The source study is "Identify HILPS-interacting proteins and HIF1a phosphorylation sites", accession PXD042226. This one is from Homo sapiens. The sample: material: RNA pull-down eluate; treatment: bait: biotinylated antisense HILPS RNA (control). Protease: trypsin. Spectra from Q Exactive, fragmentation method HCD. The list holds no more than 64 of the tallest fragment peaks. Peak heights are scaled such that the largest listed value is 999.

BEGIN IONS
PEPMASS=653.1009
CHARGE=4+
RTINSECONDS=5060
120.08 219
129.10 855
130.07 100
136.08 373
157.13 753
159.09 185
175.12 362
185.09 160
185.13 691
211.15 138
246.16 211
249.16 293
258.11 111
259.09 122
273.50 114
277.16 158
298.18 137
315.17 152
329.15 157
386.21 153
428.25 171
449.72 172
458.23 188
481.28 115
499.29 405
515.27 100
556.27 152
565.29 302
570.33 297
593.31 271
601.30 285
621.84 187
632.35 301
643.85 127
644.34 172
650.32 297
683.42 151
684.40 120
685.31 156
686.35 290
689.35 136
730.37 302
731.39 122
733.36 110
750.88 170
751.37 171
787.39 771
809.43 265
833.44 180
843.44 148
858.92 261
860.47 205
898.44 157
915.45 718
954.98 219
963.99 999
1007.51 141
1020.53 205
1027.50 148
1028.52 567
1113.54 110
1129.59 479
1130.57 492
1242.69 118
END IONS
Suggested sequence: IAAGEKIPLSQ[Deamidated]EEITLQGHAFEAR
Confidence in the match: probable, 90%
Monoisotopic mass: 2608.3497 Da; Precursor error: +9.5 ppm; Explained intensity: 62%; Backbone bonds with an ion: 15 of 23; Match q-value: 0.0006; Protein: Methylcrotonoyl-CoA carboxylase subunit alpha, mitochondrial (MCCC1, Q96RQ3); Location: 362-385; Precursor neutral mass: 2608.374 Da
Fragment ions:
  175.12 y1
  246.16 y2
  593.31 y5
  730.37 y6
  787.39 y7
  915.45 y8
  458.23 y8(2+)
  1028.52 y9
  1129.59 y10
  565.29 y10(2+)
  1242.69 y11
  621.84 y11(2+)
  686.35 y12(2+)
  750.88 y13(2+)
  858.92 y15(2+)
  963.99 y17(2+)
  1020.53 y18(2+)
  185.13 b2
  570.33 b6
  683.42 b7
  898.44 y8-NH3
  449.72 y8-NH3(2+)
  954.98 y17-H2O(2+)
  277.16 b6-NH3(2+)
  157.13 a2
  211.15 int IP
  258.11 int AGE
  259.09 int Q[Deamidated]E
  298.18 int PLS
  315.17 int GEK
  329.15 int AAGE
  386.21 int AGEK
  428.25 int GEKI
  685.31 int PLSQ[Deamidated]EE
  120.08 imm F